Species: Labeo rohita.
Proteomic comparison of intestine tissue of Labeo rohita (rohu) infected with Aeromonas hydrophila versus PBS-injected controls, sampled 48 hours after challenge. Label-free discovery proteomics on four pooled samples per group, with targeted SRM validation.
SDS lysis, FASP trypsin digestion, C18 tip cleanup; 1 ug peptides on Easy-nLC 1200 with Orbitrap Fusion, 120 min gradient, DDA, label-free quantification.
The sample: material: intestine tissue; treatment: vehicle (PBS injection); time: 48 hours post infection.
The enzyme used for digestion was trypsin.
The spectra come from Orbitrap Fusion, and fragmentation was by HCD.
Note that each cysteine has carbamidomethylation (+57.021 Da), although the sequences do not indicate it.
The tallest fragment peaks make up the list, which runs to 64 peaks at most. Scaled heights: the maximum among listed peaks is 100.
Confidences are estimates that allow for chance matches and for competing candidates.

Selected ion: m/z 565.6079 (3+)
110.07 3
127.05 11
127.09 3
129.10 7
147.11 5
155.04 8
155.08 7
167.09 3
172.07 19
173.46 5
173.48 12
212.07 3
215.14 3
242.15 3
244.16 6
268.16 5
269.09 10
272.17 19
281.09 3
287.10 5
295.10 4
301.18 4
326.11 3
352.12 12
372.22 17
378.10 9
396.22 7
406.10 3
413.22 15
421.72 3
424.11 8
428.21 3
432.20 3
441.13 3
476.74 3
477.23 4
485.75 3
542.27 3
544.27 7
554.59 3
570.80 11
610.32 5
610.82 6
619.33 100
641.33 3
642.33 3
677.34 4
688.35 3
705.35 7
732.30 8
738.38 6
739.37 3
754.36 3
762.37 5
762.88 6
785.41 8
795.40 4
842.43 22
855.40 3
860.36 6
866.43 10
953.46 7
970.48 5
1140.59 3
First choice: GNNGDPGLQGP(+15.99)KGDAGPK
Confidence: likely, 75%
Other possibilities: nothing close
Marked peaks: 127.09 -> PG-CO internal | 129.10 -> y1-H2O | 147.11 -> y1 | 155.04 -> b2-NH3 | 155.08 -> PG internal | 172.07 -> b2 | 242.15 -> LQ internal | 244.16 -> y2 | 268.16 -> PGL internal | 269.09 -> b3-NH3 | 287.10 -> NGD internal | 301.18 -> y3 | 326.11 -> b4-NH3 | 372.22 -> y4 | 396.22 -> PGLQ internal | 421.72 -> y9²⁺ | 441.13 -> b5-NH3 | 476.74 -> y10-H2O²⁺ | 477.23 -> y10-NH3²⁺ | 485.75 -> y10²⁺ | 544.27 -> y6 | 570.80 -> y12²⁺ | 610.32 -> y13-H2O²⁺ | 610.82 -> y13-NH3²⁺ | 619.33 -> y13²⁺ | 705.35 -> y15²⁺ | 762.37 -> y16²⁺ | 785.41 -> y8 | 842.43 -> y9 | 953.46 -> y10-NH3 | 970.48 -> y10 | 1140.59 -> y12